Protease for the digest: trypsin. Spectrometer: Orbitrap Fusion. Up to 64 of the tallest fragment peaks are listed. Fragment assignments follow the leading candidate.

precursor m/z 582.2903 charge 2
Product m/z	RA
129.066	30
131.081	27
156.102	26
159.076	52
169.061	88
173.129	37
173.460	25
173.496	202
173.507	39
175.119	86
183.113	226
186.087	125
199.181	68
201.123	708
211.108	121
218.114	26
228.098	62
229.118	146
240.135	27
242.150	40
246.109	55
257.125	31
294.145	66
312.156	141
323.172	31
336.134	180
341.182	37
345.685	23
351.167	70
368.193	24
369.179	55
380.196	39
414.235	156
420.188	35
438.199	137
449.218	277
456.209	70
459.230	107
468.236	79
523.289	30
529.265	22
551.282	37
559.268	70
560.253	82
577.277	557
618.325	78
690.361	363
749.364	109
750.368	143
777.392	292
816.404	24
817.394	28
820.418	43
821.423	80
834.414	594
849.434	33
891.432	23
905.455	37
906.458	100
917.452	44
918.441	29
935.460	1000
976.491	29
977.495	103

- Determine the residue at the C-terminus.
  That is arginine (R).

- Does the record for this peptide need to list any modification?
  The answer is yes: carboxymethylation on C9.

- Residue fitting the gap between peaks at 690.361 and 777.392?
  With a residue mass of 87.032, serine (S) matches the gap of 87.031.

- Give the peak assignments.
  y1 +R (175.119) | y2 +C[Carboxymethyl] (336.134) | y3 +L (449.218) | y4 +Q (577.277) | y5 +I (690.361) | y5²⁺ (345.685) | y6 +S (777.392) | y7 +G (834.414) | y8 +T (935.460) | y8²⁺ (468.236) | b2 +EV (229.118) | y4-H2O (559.268) | y4-NH3 (560.253) | y6-H2O²⁺ (380.196) | y7-H2O (816.404) | y7-NH3 (817.394) | y8-H2O (917.452) | y8-NH3 (918.441) | y8-H2O²⁺ (459.230) | b2-H2O (211.108) | b3-H2O (312.156) | b4-H2O (369.179) | b5-H2O (456.209) | a2 (201.123) | int(TG-CO) (131.081) | int(TG) (159.076) | int(TGS-H2O) (228.098) | int(IQ) (242.150) | int(TGS) (246.109)

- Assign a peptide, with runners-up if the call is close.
  * EVTGSIQLC[Carboxymethyl]R, 99%
Apparently also in the isolation window: GQAGVM[Oxidation]GFPGPK, 2+, precursor 581.29. Ions: b2 (186.087) | b3 (257.125) | y7 (749.364) | y9 (905.455) | y10 (976.491)